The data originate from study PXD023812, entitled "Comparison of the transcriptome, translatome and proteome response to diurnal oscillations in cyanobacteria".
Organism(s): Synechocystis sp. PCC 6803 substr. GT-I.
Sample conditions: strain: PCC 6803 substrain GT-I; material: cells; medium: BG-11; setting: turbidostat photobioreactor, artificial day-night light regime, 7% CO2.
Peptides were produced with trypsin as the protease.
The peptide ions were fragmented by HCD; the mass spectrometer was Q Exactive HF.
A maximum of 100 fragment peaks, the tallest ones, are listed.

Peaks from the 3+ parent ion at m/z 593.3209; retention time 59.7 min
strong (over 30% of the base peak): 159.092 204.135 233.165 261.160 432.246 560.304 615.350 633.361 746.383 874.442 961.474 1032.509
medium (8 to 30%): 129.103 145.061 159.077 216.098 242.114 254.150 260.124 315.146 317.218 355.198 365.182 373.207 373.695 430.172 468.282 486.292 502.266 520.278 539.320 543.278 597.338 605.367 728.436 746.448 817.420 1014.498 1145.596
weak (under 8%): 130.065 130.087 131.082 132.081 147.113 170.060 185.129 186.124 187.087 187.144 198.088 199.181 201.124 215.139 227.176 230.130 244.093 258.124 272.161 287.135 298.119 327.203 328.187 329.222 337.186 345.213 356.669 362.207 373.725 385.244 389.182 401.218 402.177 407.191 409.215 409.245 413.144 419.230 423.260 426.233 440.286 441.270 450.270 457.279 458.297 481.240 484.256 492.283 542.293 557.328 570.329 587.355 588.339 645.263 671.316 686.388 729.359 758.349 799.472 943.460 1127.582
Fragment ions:
129.103 y_1-H2O
130.087 y_1-NH3
131.082 int(TG-CO)
145.061 int(SG)
147.113 y_1
159.077 int(TG)
159.092 immonium W
185.129 int(LA)
186.124 y_2-H2O
187.144 int(IT-CO)
198.088 int(ASG-H2O)
199.181 int(LL-CO)
204.135 y_2
215.139 int(IT)
216.098 int(ASG)
227.176 int(LL)
230.130 int(AW-CO)
233.165 a_2
242.114 int(TGT-H2O)
244.093 int(QD)
254.150 int(ITG-H2O)
258.124 int(AW)
260.124 int(TGT)
261.160 b_2
272.161 int(ITG)
287.135 int(ASGA)
315.146 int(WQ)
317.218 y_3
362.207 b_3
365.182 y_6-NH3++
373.207 int(ITGT)
373.695 y_6++
385.244 int(GTLL)
401.218 b_4-H2O
402.177 int(SGAW)
409.215 y_7++
419.230 b_4
430.172 int(WQD)
432.246 y_4
481.240 y_9++
492.283 a_5
502.266 b_5-H2O
520.278 b_5
542.293 y_5-H2O
543.278 y_5-NH3
560.304 y_5
605.367 a_6
615.350 b_6-H2O
633.361 b_6
728.436 b_7-H2O
729.359 y_6-NH3
746.383 y_6
746.448 b_7
799.472 b_8-H2O
817.420 y_7
874.442 y_8
943.460 y_9-H2O
961.474 y_9
1014.498 y_10-H2O
1032.509 y_10
1127.582 y_11-H2O
1145.596 y_11
Matches:
* FITGTLLASGAWQDLGK: very high, 99%
Modifications: none
Precursor error: -0.1 ppm
Explained intensity: 85%
From protein: Slr0552 protein (slr0552, Q55514)
Measured neutral mass: 1776.941 Da